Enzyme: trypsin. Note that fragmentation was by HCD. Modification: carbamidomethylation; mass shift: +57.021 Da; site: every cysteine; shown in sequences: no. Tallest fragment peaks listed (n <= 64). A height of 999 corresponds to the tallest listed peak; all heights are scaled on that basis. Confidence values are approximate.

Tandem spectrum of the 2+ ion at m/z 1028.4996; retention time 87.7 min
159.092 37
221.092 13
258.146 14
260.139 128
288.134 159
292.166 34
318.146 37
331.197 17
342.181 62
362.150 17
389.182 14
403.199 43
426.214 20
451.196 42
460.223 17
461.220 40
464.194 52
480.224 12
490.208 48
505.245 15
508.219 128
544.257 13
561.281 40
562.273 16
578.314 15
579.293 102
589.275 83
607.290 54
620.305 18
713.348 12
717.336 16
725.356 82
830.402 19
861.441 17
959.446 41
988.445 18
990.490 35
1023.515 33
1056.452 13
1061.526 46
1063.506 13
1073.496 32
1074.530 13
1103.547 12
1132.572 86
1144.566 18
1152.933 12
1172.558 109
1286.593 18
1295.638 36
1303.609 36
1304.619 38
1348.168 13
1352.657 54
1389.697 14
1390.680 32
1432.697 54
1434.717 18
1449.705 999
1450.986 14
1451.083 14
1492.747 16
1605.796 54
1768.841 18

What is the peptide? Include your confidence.
TWYGVPGYAAEQLENVMK
Certainty: 0.99

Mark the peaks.
y5 (620.305) | y7 +QL (861.441) | y8 +E (990.490) | y9 +A (1061.526) | y10 +A (1132.572) | y11 +Y (1295.638) | y12 +G (1352.657) | y13 +P (1449.705) | y13^2 (725.356) | y15 +GV (1605.796) | y16 +Y (1768.841) | b2 +TW (288.134) | b3 +Y (451.196) | b4 +G (508.219) | b5 +V (607.290) | y13-17 (1432.697) | b4-18 (490.208) | b5-18 (589.275) | a2 (260.139) | a4 (480.224) | a5 (579.293) | int. YG (221.092) | int. PGY (318.146) | int. PGYA (389.182) | imm(W) (159.092)

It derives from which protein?
Lysine-specific demethylase 5B (KDM5B, Q9UGL1), residues 518 to 535.

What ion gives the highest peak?
m/z 1449.705 corresponds to y13, i.e. the last 13 residues (PGYAAEQLENVMK), charge 1+.

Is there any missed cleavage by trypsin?
No site was missed.

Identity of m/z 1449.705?
The ion y13 accounts for m/z 1449.705: the last 13 residues (PGYAAEQLENVMK), charge 1+.